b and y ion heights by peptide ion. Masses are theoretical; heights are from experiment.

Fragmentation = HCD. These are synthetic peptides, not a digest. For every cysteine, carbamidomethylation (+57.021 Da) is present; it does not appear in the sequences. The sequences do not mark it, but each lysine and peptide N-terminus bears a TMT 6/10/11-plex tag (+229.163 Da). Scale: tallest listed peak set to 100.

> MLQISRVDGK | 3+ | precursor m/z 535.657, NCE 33
peak 361.211 14.28 b1, peak 433.297 64.31 y2, peak 474.295 14.28 b2, peak 479.789 28.56 b6^2
peak 548.324 42.85 y3, peak 566.338 7.14 y8^2, peak 586.837 100.00 b8^2, peak 602.353 28.56 b3
peak 622.880 21.42 y9^2, peak 647.393 21.42 y4, peak 715.437 21.42 b4

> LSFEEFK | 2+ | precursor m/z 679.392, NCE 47
peak 343.254 100.00 b1, peak 376.276 62.99 y1, peak 430.286 85.99 b2, peak 523.344 35.01 y2
peak 577.355 23.00 b3, peak 652.387 12.00 y3, peak 706.397 34.01 b4, peak 781.429 7.00 y4
peak 835.440 14.00 b5, peak 928.498 3.00 y5, peak 982.508 1.00 b6, peak 1015.530 4.00 y6

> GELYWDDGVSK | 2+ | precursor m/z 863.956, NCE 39
peak 287.192 18.99 b1, peak 376.276 30.00 y1, peak 416.234 100.00 b2, peak 463.308 43.99 y2
peak 529.318 62.01 b3, peak 562.376 5.00 y3, peak 619.398 54.98 y4, peak 692.382 37.99 b4
peak 734.425 21.00 y5, peak 849.452 14.00 y6, peak 878.461 6.00 b5, peak 993.488 14.00 b6
peak 1035.531 9.00 y7, peak 1108.515 17.00 b7, peak 1165.536 6.00 b8, peak 1198.594 5.00 y8
peak 1264.605 3.00 b9, peak 1311.678 2.00 y9

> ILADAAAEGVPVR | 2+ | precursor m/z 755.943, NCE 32
peak 175.119 37.01 y1, peak 343.254 93.99 b1, peak 371.240 28.00 y3, peak 456.338 49.00 b2
peak 470.309 4.00 y4, peak 527.330 56.01 y5, peak 642.402 87.99 b4, peak 656.373 7.00 y6
peak 713.440 22.00 b5, peak 727.410 13.00 y7, peak 784.477 28.00 b6, peak 798.447 17.00 y8
peak 855.514 21.00 b7, peak 869.484 100.00 y9, peak 1041.578 34.01 b9, peak 1055.548 52.98 y11
peak 1140.646 36.01 b10, peak 1168.632 91.02 y12, peak 1336.767 7.00 b12

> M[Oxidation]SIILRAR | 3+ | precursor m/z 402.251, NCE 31
peak 175.119 21.00 y1, peak 201.632 1.00 y3^2, peak 246.156 9.00 y2, peak 258.174 4.00 y4^2
peak 314.716 4.00 y5^2, peak 371.258 34.01 y6^2, peak 377.206 3.00 b1, peak 402.257 100.00 y3
peak 414.774 26.00 y7^2, peak 464.238 8.00 b2, peak 480.299 3.00 b6^2, peak 515.341 7.00 y4
peak 577.322 8.00 b3, peak 628.425 4.00 y5, peak 690.406 3.00 b4, peak 828.541 2.00 y7

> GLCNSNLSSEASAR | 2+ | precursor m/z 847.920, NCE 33
peak 175.119 100.00 y1, peak 246.156 14.00 y2, peak 287.192 56.98 b1, peak 333.188 15.00 y3
peak 400.276 60.01 b2, peak 404.225 95.02 y4, peak 533.268 7.00 y5, peak 560.306 31.01 b3
peak 620.300 13.00 y6, peak 674.349 25.00 b4, peak 707.332 22.00 y7, peak 761.381 16.00 b5
peak 820.416 14.00 y8, peak 875.424 45.00 b6, peak 934.459 10.00 y9, peak 988.508 26.00 b7
peak 1021.491 15.00 y10, peak 1075.540 13.00 b8, peak 1135.534 14.00 y11, peak 1162.572 7.00 b9
peak 1291.615 17.00 b10, peak 1295.564 17.00 y12, peak 1362.652 6.00 b11, peak 1408.649 6.00 y13
peak 1449.684 5.00 b12, peak 1520.721 9.00 b13

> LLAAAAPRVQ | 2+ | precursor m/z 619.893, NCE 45
peak 147.076 25.00 y1, peak 246.145 18.99 y2, peak 343.254 100.00 b1, peak 402.246 5.00 y3
peak 456.338 56.01 b2, peak 497.324 15.00 b8^2, peak 499.299 29.00 y4, peak 527.375 58.98 b3
peak 570.336 10.00 y5, peak 598.413 79.98 b4, peak 669.450 79.98 b5, peak 712.410 13.00 y7
peak 740.487 37.01 b6, peak 783.447 32.01 y8, peak 896.531 30.00 y9

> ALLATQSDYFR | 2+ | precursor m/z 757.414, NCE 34
peak 175.119 46.00 y1, peak 301.207 64.99 b1, peak 322.187 9.00 y2, peak 414.291 72.02 b2
peak 485.251 100.00 y3, peak 527.375 52.00 b3, peak 598.413 46.00 b4, peak 699.460 21.00 b5
peak 815.368 9.00 y6, peak 827.519 13.00 b6, peak 916.416 18.99 y7, peak 987.453 41.99 y8
peak 1029.578 64.99 b8, peak 1100.537 37.01 y9, peak 1192.641 11.00 b9, peak 1213.621 39.99 y10
peak 1339.710 14.00 b10

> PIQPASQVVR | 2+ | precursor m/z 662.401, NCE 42
peak 175.119 100.00 y1, peak 274.187 13.00 y2, peak 327.223 7.00 b1, peak 373.256 8.00 y3
peak 440.307 54.98 b2, peak 501.314 5.00 y4, peak 568.366 81.98 b3, peak 588.346 6.00 y5
peak 659.383 3.00 y6, peak 665.418 2.00 b4, peak 736.456 12.00 b5, peak 756.436 41.99 y7
peak 823.488 10.00 b6, peak 884.495 12.00 y8, peak 951.546 14.00 b7, peak 997.579 7.00 y9
peak 1050.615 4.00 b8

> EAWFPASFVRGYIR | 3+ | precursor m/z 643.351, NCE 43
peak 175.119 95.02 y1, peak 288.203 6.00 y2, peak 332.698 3.00 y5^2, peak 359.213 54.00 b1
peak 430.250 100.00 b2, peak 451.266 5.00 y3, peak 455.767 3.00 y7^2, peak 499.283 6.00 y8^2
peak 508.288 29.00 y4, peak 534.801 1.00 y9^2, peak 583.327 27.00 y10^2, peak 616.329 96.00 b3
peak 656.862 12.00 y11^2, peak 664.389 1.00 y5, peak 710.882 3.00 b10^2, peak 739.393 3.00 b11^2
peak 749.901 7.00 y12^2, peak 763.398 50.98 b4, peak 785.420 13.00 y13^2, peak 820.925 4.00 b12^2
peak 860.450 1.00 b5, peak 877.467 3.00 b13^2, peak 931.488 3.00 b6, peak 997.558 3.00 y8
peak 1018.520 2.00 b7, peak 1068.595 2.00 y9, peak 1165.648 11.00 y10, peak 1312.716 2.00 y11

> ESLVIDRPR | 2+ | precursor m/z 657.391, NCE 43
peak 175.119 42.99 y1, peak 272.172 100.00 y2, peak 359.213 54.98 b1, peak 428.273 49.00 y3
peak 446.245 56.98 b2, peak 521.808 15.00 b7^2, peak 543.300 3.00 y4, peak 559.329 85.01 b3
peak 570.335 6.00 b8^2, peak 656.384 5.00 y5, peak 658.397 74.02 b4, peak 755.452 3.00 y6
peak 771.481 18.01 b5, peak 886.508 43.99 b6, peak 955.568 5.00 y8

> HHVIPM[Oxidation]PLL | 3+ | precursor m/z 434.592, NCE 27
peak 132.102 4.00 y1, peak 252.648 2.00 b2^2, peak 302.182 3.00 b3^2, peak 342.239 2.00 y3
peak 358.724 47.00 b4^2, peak 367.229 2.00 b1, peak 407.250 18.99 b5^2, peak 480.768 100.00 b6^2
peak 504.288 2.00 b2, peak 529.294 2.00 b7^2, peak 585.836 3.00 b8^2, peak 586.327 2.00 y5
peak 603.356 5.00 b3, peak 716.440 14.00 b4

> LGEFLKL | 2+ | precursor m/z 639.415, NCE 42
peak 343.254 62.01 b1, peak 400.276 29.00 b2, peak 489.360 72.02 y2, peak 529.318 100.00 b3
peak 573.868 17.00 b6^2, peak 602.444 28.00 y3, peak 676.387 68.02 b4, peak 749.512 25.00 y4
peak 789.471 32.01 b5, peak 878.555 6.00 y5, peak 935.576 36.01 y6

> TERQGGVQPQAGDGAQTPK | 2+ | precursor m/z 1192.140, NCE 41
peak 331.218 12.00 b1, peak 376.276 36.01 y1, peak 460.260 16.00 b2, peak 473.328 100.00 y2
peak 616.362 12.00 b3, peak 655.854 4.00 b10^2, peak 691.373 2.00 b11^2, peak 777.397 6.00 b13^2
peak 805.908 3.00 b14^2, peak 830.493 10.00 y6, peak 841.426 33.01 b15^2, peak 858.463 5.00 b6
peak 957.531 18.01 b7, peak 1002.542 3.00 y8, peak 1073.579 3.00 y9, peak 1085.590 11.00 b8
peak 1310.701 3.00 b10, peak 1553.787 21.00 b13